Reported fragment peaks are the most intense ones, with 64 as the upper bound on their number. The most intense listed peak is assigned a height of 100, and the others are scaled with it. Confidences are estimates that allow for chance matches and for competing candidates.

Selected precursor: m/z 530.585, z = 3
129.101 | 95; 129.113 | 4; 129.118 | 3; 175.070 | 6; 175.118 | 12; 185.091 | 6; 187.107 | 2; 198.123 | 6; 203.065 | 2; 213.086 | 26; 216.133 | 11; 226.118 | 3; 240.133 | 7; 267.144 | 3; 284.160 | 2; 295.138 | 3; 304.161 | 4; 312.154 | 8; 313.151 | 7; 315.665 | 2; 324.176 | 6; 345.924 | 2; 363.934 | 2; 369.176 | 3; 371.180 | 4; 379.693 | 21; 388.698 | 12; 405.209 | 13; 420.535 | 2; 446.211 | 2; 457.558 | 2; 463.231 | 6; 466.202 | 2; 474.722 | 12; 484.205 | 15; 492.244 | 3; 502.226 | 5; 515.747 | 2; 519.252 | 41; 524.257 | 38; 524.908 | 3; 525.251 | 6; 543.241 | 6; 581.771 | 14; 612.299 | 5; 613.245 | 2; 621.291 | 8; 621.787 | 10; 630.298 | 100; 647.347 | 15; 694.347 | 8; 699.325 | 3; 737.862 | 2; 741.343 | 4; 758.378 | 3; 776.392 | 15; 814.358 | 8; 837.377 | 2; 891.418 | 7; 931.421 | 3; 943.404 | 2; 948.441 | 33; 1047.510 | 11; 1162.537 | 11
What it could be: {"DSKPDVGDEKNTER": "99%"}
Chemical formula: C63H104N20O28 | Share of listed intensity explained: 79% | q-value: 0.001 | Protein match: non-specific serine/threonine protein kinase (Os03g0841800, Q0DLX0) | Species: Oryza sativa | Stretches of unproven order: none
Ions assigned: y1 at 175.118 | y2 at 304.161 | y3 at 405.209 | y4 at 519.252 | y5 at 647.347 | y5^2 at 324.176 | y6 at 776.392 | y6^2 at 388.698 | y7 at 891.418 | y7^2 at 446.211 | y8 at 948.441 | y8^2 at 474.722 | y9 at 1047.510 | y9^2 at 524.257 | y10 at 1162.537 | y10^2 at 581.771 | y11^2 at 630.298 | y11^3 at 420.535 | y12^2 at 694.347 | y12^3 at 463.231 | y13^2 at 737.862 | y13^3 at 492.244 | b2 at 203.065 | b5 at 543.241 | b7 at 699.325 | b8 at 814.358 | b9 at 943.404 | y4-17 at 502.226 | y5-17^2 at 315.665 | y6-18 at 758.378 | y6-18^2 at 379.693 | y8-17 at 931.421 | y9-17^2 at 515.747 | y11-18^2 at 621.291 | y11-17^2 at 621.787 | b3-18 at 313.151 | a2 at 175.070 | p-17^3 at 524.908 | int(PD-28) at 185.091 | int(SK-18) at 198.123 | int(PD) at 213.086 | int(SK) at 216.133 | int(PDV) at 312.154 | int(PDVG) at 369.176 | int(PDVGD) at 484.205 | int(PDVGDE) at 613.245 | immonium R at 129.113

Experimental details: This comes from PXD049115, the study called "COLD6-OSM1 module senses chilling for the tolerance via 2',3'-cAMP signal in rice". The sample was taken from Oryza sativa. Sample details: material: seedling; genotype: COLD6ind-GFP transgenic; treatment: chilling 4 °C; time: 1 h chilling, three-leaf stage; extract: anti-GFP co-immunoprecipitation. Proteins were digested with trypsin. Run on Orbitrap Fusion Lumos, fragmented with HCD.